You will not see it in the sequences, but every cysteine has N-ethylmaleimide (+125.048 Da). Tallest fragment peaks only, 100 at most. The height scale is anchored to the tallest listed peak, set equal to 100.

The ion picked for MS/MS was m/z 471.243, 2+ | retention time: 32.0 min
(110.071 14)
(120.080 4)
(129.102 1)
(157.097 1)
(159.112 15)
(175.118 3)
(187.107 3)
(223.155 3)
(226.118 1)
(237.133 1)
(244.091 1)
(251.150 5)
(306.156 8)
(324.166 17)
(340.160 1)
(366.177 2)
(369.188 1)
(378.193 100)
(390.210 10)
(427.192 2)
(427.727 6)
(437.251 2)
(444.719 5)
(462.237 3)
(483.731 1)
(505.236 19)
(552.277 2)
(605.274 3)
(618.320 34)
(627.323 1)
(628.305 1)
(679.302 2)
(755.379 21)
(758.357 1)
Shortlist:
* SVHLDSQR, confident
Chemical formula: C38H64N14O14
Monoisotopic mass: 940.4726 Da
Share of listed intensity explained: 91%
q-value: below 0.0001
Precursor neutral mass: 940.471 Da
Stretches of unproven order: S6-Q7
Peaks accounted for: 175.12 y1; 390.21 y3; 505.24 y4; 618.32 y5; 755.38 y6; 378.19 y6^2; 427.73 y7^2; 187.11 b2; 324.17 b3; 437.25 b4; 552.28 b5; 369.19 y6-H2O^2; 306.16 b3-H2O; 159.11 a2; 462.24 p-H2O^2; 223.16 internal HL-CO; 237.13 internal VH; 251.15 internal HL; 366.18 internal HLD; 110.07 Imm-H

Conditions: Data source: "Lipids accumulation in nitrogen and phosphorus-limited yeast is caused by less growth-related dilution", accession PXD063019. Species in the dataset: Yarrowia lipolytica and Rhodotorula toruloides. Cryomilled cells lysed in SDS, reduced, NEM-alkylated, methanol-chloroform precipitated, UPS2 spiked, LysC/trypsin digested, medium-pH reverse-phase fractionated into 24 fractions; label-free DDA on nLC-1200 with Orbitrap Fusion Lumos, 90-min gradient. Conditions of this sample: strain: IFO0880; material: cells; method: label-free data-dependent acquisition, Orbitrap Fusion Lumos. Enzyme used for proteolysis: trypsin. The spectra were recorded with HCD fragmentation.